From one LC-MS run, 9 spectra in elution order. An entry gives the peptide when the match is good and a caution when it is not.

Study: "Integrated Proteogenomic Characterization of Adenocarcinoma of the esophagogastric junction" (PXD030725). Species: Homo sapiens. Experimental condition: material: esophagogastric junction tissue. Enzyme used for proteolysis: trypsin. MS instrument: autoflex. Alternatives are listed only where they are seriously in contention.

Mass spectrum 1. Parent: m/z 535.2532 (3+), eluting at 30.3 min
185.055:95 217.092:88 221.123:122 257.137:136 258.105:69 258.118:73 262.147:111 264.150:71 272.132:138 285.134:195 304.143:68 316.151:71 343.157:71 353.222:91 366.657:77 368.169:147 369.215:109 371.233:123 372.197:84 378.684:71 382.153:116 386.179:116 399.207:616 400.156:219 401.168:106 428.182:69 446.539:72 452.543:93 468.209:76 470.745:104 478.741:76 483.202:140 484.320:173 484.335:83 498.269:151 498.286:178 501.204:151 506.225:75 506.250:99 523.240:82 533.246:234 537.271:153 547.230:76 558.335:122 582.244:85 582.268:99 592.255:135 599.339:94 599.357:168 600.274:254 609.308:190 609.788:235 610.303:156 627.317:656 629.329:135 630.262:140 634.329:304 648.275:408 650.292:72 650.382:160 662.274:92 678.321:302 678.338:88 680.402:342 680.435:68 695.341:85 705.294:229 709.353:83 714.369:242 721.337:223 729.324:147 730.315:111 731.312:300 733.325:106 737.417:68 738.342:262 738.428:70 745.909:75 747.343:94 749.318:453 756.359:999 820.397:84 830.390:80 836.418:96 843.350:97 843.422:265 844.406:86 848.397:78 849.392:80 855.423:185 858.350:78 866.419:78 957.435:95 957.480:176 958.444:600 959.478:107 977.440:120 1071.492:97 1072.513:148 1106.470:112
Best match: TFHFN[Deamidated]TVEEVHSR, very high, 99%
Theoretical neutral mass: 1602.7427 Da | Precursor error: -3.1 ppm | Protein's organism: Homo sapiens | Precursor neutral mass: 1602.738 Da
Explained peaks:
a2	221.123
int FH-CO	257.137
b4-H2O^2	258.118
y2	262.147
int FH	285.134
int N[Deamidated]TV	316.151
b6-NH3^2	366.657
b3-H2O	368.169
y6^2	378.684
b3	386.179
y3	399.207
int HFN[Deamidated]	400.156
y11^3	452.543
y8^2	478.741
y4	498.269
int HFN[Deamidated]T	501.204
b4	533.246
int FHFN[Deamidated]	547.230
y5-H2O	609.308
y10^2	609.788
y5	627.317
b5-H2O	630.262
b5	648.275
y11^2	678.321
b6-H2O	731.312
y6-H2O	738.342
b6	749.318
y6	756.359
a7	820.397
b7-H2O	830.390
b7	848.397
y7	855.423
b8	977.440
y9	1071.492
b9	1106.470

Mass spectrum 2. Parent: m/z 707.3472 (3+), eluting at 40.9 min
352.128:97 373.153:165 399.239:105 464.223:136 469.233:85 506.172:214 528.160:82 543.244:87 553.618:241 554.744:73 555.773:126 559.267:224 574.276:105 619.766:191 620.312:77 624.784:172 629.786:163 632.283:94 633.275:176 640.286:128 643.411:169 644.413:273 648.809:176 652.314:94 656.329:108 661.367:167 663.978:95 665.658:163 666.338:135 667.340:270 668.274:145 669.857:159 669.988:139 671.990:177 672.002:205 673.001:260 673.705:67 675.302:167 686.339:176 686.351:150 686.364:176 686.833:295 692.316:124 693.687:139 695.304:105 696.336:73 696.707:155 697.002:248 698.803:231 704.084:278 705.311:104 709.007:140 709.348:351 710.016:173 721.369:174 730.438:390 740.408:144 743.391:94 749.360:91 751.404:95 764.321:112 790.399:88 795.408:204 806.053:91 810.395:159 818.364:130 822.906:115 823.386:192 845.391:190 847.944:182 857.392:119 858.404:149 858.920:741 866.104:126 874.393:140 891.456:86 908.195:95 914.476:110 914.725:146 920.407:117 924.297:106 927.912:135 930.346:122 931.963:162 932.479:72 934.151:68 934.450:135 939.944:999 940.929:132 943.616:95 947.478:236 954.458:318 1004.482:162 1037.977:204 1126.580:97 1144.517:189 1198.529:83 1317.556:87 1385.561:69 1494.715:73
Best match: IQYAC[Carbamidomethyl]LPNLDHVGHPTER, moderate, 80%; alternatively other, very low, 20%
Precursor neutral mass: 2119.020 Da
Explained peaks:
y12^2	686.339
y6	696.336
a6	721.369
b6	749.360
y7	795.408
y14^2	822.906
b15^2	858.404
y8	932.479
y16^2	939.944

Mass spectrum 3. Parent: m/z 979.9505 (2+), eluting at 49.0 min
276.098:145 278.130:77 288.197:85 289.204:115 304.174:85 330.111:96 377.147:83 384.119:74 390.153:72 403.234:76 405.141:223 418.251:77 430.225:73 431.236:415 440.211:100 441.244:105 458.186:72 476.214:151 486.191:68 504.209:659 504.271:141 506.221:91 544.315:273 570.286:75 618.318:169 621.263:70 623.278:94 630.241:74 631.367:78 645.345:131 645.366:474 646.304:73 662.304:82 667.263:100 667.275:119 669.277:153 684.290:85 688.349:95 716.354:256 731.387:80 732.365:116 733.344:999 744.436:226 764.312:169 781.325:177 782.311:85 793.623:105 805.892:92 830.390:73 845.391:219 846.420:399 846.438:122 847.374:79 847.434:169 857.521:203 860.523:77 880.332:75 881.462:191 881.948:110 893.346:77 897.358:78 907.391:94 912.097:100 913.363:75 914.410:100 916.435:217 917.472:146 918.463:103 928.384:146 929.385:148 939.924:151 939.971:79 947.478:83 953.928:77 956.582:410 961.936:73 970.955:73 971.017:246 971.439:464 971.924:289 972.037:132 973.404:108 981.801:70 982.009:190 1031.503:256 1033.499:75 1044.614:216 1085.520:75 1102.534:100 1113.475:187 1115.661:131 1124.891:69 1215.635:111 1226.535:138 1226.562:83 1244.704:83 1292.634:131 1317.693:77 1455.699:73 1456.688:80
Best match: M[Oxidation]QEVYNFNAIN[Deamidated]NSEIR, high, 95%
Theoretical neutral mass: 1957.8840 Da | Precursor error: +1.3 ppm | Protein's organism: Homo sapiens | Precursor neutral mass: 1957.886 Da
Explained peaks:
b2	276.098
a3	377.147
b3	405.141
b4-CH4SO	440.211
a4	476.214
b4	504.209
y4	504.271
int EVYN	506.221
y5	618.318
b5	667.275
y6	733.344
b6	781.325
y7	846.438
y8	917.472
b7	928.384
b7 M+1	929.385
parent-H2O^2	970.955
parent-NH3^2	971.439
y9	1031.503
b9	1113.475
b10	1226.562
y11	1292.634
y12	1455.699

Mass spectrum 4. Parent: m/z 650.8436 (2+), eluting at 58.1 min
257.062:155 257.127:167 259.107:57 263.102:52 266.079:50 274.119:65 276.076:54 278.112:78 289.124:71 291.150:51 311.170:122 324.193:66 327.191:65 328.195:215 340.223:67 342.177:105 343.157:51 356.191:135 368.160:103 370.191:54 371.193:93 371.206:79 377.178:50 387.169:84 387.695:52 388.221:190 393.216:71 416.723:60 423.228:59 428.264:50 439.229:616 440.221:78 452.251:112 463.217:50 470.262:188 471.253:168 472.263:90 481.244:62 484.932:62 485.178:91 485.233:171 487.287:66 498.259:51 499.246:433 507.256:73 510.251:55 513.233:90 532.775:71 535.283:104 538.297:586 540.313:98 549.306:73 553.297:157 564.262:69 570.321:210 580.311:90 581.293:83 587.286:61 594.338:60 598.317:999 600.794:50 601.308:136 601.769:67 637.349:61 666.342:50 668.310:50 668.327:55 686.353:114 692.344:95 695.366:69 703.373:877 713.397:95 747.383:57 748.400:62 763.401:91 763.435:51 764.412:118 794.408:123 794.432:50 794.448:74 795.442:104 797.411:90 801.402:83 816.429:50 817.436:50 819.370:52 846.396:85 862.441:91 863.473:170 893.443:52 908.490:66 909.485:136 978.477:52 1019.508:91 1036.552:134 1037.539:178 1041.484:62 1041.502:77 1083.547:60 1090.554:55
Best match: LEQQVPVNQVF, very high, 99%
Theoretical neutral mass: 1299.6823 Da | Precursor error: -7.4 ppm | Protein's organism: Homo sapiens | Precursor neutral mass: 1299.673 Da
Explained peaks:
int PVN	311.170
int VNQ	342.177
int QQV	356.191
b3	371.193
y3	393.216
int PVNQ	439.229
a4	471.253
b4-H2O	481.244
int EQQV	485.233
b4	499.246
y4	507.256
int PVNQV	538.297
a5	570.321
b5-H2O	580.311
b5-NH3	581.293
b5	598.317
y6-NH3	686.353
b6	695.366
y6	703.373
b7	794.448
b8	908.490
b9-NH3	1019.508
b9	1036.552

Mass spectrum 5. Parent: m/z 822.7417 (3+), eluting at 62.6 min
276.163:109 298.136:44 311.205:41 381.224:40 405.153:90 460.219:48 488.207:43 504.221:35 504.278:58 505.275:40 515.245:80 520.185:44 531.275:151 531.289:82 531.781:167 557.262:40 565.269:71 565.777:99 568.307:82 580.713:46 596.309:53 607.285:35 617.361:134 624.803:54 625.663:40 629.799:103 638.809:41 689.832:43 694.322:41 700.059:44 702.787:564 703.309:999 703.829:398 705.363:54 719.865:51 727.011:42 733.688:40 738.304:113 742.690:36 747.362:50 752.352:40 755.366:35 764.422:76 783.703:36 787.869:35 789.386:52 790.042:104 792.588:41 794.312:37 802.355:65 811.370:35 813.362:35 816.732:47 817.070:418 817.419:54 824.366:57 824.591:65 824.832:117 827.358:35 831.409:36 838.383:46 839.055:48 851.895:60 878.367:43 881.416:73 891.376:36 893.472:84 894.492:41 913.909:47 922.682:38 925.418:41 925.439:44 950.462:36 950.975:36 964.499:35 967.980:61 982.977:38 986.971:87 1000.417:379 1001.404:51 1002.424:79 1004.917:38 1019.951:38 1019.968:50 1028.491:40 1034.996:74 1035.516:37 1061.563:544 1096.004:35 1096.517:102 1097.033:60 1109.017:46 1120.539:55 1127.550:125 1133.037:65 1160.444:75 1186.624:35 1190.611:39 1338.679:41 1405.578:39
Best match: [Delta:H(2)C(2)]-VSGQGLHEGHTFEPAEFIIDTR, moderate, 75%; alternatively other, very low, 25%
Precursor neutral mass: 2465.203 Da
Explained peaks:
y2	276.163
y4	504.278
y9^2	531.289
b11^2	565.269
b6	568.307
y5	617.361
b12-H2O^2	629.799
b12^2	638.809
b13-H2O^2	694.322
b7	705.363
y12^2	719.865
y6	764.422
parent-H2O^3	816.732
parent-NH3^3	817.070
b16^2	851.895
y15^2	881.416
y7	893.472
b17^2	925.439
y8	964.499
b10	1028.491
y18^2	1034.996
y9	1061.563
y20^2	1127.550
y10	1190.611

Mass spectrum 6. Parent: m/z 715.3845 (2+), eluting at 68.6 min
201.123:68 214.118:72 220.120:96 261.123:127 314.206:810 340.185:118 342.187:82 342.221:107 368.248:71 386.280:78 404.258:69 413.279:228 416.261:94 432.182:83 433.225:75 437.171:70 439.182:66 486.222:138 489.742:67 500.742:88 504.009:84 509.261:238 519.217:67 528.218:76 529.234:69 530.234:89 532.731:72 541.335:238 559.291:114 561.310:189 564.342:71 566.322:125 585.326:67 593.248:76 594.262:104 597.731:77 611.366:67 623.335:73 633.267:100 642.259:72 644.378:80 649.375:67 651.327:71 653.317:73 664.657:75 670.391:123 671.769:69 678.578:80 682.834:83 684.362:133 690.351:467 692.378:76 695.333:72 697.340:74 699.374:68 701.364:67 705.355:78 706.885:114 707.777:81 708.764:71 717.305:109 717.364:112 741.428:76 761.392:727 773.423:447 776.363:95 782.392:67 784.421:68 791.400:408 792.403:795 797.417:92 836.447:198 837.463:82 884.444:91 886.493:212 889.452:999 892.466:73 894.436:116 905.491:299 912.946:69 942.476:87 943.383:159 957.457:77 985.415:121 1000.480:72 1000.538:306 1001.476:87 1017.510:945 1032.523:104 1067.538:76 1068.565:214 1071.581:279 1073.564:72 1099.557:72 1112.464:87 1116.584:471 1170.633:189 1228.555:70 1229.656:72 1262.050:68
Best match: SLLVQQAESWIR, very high, 99%
Theoretical neutral mass: 1428.7725 Da | Precursor error: -12.6 ppm | Protein's organism: Homo sapiens | Precursor neutral mass: 1428.754 Da
Explained peaks:
b2	201.123
b3	314.206
b4	413.279
y8-NH3^2	500.742
y8^2	509.261
b5	541.335
y4	561.310
y5	690.351
parent-NH3^2	706.885
y6	761.392
y7	889.452
y8-NH3	1000.480
y8-NH3 M+1	1001.476
y8	1017.510
y9-NH3	1099.557
y9	1116.584
y10	1229.656

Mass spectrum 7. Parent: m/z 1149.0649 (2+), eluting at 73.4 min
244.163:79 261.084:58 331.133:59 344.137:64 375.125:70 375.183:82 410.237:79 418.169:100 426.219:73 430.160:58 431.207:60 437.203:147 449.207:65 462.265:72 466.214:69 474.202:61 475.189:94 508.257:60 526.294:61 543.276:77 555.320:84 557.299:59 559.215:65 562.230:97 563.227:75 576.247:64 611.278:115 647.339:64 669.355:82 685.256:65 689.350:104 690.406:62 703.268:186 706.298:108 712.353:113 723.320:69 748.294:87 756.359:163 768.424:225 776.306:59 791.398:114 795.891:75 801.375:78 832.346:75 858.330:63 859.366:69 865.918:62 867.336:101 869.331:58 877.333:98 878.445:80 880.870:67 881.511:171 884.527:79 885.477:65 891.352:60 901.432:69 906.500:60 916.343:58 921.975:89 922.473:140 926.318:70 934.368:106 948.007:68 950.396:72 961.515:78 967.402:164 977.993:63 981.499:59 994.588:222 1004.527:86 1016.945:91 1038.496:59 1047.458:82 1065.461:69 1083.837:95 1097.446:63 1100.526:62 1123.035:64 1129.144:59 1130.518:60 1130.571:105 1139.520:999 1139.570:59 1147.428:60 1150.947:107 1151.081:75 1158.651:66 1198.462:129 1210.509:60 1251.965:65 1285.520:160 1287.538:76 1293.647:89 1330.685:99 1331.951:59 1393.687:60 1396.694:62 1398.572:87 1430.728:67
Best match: none found
Precursor neutral mass: 2296.115 Da

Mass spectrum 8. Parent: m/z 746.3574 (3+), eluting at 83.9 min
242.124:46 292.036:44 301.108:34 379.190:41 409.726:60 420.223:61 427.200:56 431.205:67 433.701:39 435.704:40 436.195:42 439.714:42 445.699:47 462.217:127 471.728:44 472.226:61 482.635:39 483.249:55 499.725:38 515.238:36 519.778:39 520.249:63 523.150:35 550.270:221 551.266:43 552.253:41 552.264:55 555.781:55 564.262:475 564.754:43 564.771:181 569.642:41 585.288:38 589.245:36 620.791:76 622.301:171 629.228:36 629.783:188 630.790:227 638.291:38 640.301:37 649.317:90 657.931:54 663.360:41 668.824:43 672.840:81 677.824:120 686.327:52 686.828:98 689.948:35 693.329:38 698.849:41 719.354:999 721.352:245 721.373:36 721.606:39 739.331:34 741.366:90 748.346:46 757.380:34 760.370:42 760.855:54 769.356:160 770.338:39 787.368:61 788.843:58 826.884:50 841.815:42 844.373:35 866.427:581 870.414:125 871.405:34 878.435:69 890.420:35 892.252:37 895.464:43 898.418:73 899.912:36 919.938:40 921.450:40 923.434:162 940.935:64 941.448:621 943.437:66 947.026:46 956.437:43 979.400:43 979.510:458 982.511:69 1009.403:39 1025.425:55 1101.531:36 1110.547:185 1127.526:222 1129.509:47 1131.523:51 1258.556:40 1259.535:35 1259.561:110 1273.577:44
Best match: GGPHSSFVTAWMLFPAMLC[Carbamidomethyl]K, very high, 99%
Theoretical neutral mass: 2236.0632 Da | Precursor error: -5.7 ppm | Protein's organism: Homo sapiens | Precursor neutral mass: 2236.050 Da
Explained peaks:
y3	420.223
b9^2	435.704
b5	436.195
b10-H2O^2	462.217
y4	551.266
y9^2	555.781
b11^2	564.262
b12-H2O^2	620.791
y5	622.301
b12^2	629.783
y10-NH3^2	640.301
b13^2	686.327
y6	719.354
a8	741.366
b8	769.356
y7	866.427
b9	870.414
b10-H2O	923.434
b10	941.448
y8	979.510
y9	1110.547
b11	1127.526
b12	1258.556

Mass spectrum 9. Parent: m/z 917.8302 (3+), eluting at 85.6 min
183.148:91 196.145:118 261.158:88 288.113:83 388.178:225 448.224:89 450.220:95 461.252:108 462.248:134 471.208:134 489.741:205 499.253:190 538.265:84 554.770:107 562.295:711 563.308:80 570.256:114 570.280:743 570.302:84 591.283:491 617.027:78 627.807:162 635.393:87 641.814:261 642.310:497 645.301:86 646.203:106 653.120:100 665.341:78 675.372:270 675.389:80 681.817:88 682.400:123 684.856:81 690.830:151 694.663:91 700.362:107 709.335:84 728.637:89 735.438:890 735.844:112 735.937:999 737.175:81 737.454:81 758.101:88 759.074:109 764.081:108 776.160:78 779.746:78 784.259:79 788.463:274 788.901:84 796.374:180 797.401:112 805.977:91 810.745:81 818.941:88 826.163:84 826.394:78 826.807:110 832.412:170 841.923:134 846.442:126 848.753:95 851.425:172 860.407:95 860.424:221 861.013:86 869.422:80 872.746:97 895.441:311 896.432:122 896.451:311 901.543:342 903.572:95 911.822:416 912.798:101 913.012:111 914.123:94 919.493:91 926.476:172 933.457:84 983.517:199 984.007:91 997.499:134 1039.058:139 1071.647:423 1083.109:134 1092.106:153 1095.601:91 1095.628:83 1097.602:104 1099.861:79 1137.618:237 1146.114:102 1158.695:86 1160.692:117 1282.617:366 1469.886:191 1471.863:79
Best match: HFWVPEVTQGTPLTSGLLLLTWQK, very high, 99%
Theoretical neutral mass: 2750.4796 Da | Precursor error: -3.9 ppm | Protein's organism: Homo sapiens | Precursor neutral mass: 2750.469 Da
Explained peaks:
int TQGT	388.178
b7^2	448.224
y3	461.252
b3	471.208
b8-H2O^2	489.741
y4	562.295
b4	570.280
b10^2	591.283
b11^2	641.814
y5	675.389
b12-NH3^2	681.817
y13^2	735.438
y13^2 M+1	735.937
y6	788.463
b14-NH3^2	788.901
b6	796.374
b14^2	797.401
b15-NH3^2	832.412
b16-H2O^2	860.424
b16^2	869.422
b7	895.441
b7 M+1	896.451
y7	901.543
parent-H2O^3	911.822
b19^2	1039.058
y9	1071.647
y20-NH3^2	1083.109
b20^2	1095.601
b21-NH3^2	1137.618
b21^2	1146.114
y10	1158.695
b11	1282.617
y13	1469.886